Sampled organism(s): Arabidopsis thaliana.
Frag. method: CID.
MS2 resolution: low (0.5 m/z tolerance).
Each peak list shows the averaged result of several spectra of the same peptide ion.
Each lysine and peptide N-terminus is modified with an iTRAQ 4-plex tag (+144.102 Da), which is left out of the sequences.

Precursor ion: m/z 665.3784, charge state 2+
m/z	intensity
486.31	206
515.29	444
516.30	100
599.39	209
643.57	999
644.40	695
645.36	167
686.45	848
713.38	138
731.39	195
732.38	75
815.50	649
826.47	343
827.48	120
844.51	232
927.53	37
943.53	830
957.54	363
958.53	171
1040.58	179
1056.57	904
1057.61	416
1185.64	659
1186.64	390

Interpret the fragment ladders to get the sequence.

Charge 2+ and m/z 665.3784 put the neutral mass of the precursor at 1328.742 Da.

y series, read from the C-terminus, starting from water plus a proton (19.018):
y 486.31: +467.29 = an open gap
y 599.39: +113.08 = L/I
y 686.45: +87.06 = S
y 815.50: +129.05 = E
y 943.53: +128.03 = Q
y 1056.57: +113.04 = L/I
Whole peptide (MH+) minus the last y ion: 273.18 = E with the terminal +144.10

With a proton (1.007) as the starting point, the b ladder from the N-terminus reads:
b 515.29: +514.28 = an open gap
b 731.39: +216.10 = possibly C + L/I, or D + T, or E + S (order not shown)
b 844.51: +113.12 = L/I
b 957.54: +113.03 = L/I
Last b ion to whole peptide (MH+, less water): 354.20 = an open gap

These singly charged ions give only part of the sequence: ELQESLL<gap 354.20>. I and L are not distinguished.

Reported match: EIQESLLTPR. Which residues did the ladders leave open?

TPR accounts for the 354.20 gap (calc. 354.202).
The whole peptide comes to 1328.742 Da, against 1328.742 measured.

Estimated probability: 99%
Peak identities: 1056.57 [y9]; 686.45 [y6]; 943.53 [y8]; 815.50 [y7]; 515.29 [b3]; 1057.61 [y9 isotope]; 957.54 [b7]; 826.47 [b6-18]; 844.51 [b6]; 599.39 [y5]; 486.31 [y4]; 731.39 [b5]; 1040.58 [b8-18]; 958.53 [b7 isotope]; 713.38 [b5-18]; 516.30 [b3 isotope]; 732.38 [b5 isotope]